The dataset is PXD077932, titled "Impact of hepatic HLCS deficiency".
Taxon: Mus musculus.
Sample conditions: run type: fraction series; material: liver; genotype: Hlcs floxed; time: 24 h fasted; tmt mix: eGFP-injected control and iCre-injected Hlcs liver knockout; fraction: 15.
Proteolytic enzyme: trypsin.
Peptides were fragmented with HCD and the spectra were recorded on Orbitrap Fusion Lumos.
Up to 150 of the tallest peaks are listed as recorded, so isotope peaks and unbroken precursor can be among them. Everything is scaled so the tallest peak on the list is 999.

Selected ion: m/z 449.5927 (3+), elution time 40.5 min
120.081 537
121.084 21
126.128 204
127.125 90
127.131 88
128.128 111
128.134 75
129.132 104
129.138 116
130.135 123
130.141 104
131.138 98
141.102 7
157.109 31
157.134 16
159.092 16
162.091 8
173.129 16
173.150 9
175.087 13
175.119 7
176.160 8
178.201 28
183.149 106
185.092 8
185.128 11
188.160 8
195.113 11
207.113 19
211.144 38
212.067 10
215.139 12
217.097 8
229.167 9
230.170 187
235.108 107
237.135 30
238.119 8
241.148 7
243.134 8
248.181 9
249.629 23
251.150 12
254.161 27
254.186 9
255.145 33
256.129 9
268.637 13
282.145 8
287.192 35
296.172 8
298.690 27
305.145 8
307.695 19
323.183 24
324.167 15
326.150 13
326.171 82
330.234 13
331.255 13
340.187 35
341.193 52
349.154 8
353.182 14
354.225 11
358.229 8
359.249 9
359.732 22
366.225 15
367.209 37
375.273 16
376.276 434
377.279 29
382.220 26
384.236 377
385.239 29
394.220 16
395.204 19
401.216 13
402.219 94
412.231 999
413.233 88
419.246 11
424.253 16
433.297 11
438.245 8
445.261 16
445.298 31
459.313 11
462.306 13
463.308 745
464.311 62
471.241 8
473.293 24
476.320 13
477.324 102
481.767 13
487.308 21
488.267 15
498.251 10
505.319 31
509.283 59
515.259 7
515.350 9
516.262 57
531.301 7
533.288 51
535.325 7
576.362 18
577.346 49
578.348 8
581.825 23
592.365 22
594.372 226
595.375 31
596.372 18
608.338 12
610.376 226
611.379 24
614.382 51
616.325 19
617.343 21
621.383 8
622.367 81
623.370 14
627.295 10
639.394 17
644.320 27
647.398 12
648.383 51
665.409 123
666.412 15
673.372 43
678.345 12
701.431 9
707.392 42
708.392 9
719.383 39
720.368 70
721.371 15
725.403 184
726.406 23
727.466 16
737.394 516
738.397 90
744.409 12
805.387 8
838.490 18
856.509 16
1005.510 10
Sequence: RPSAPIDFSK(tmt) - 99%
Modified residues: a TMT 6/10/11-plex tag on K10
Elemental formula: C58[13C]4H100N15[15N]O17
Mass error: +0.4 ppm
Matched intensity: 79%
Bonds covered: 8 of 9
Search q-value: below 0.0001
Source protein: LRP chaperone MESD (Mesd, Q9ERE7)
Taxon: Mus musculus
Order not shown by the fragments: R1-P2
Fragment assignments: imm(F) 120.081, imm(F) 13C 121.084, reporter 126.128, reporter 127.125, reporter 127.131, reporter 128.128, reporter 128.134, reporter 129.132, reporter 129.138, reporter 130.135, reporter 130.141, reporter 131.138, internal PI-CO 183.149, internal PS 185.092, internal FS-CO 207.113, internal PI 211.144, internal FS-H2O 217.097, cleaved tag 230.170, internal FS 235.108, b2-NH3 237.135, internal PSA-H2O 238.119, b2 254.161, b5 2+ 255.145, internal PSA 256.129, b3-H2O 323.183, b3-NH3 324.167, internal PID 326.171, b3 341.193, internal PSAP 353.182, y1-NH3 359.249, y1 376.276, y1 13C 377.279, a4 384.236, a4 13C 385.239, b4-H2O 394.220, b4-NH3 395.204, b4 412.231, b4 13C 413.233, y2-H2O 445.298, y2 463.308, y2 13C 464.311, b5 509.283, y3-H2O 592.365, a6 594.372, a6 13C 595.375, y3 610.376, y3 13C 611.379, b6 622.367, b6 13C 623.370, y4-H2O 707.392, y4-H2O 13C 708.392, b7-H2O 719.383, b7-NH3 720.368, b7-NH3 13C 721.371, y4 725.403, y4 13C 726.406, b7 737.394, b7 13C 738.397, y5 838.490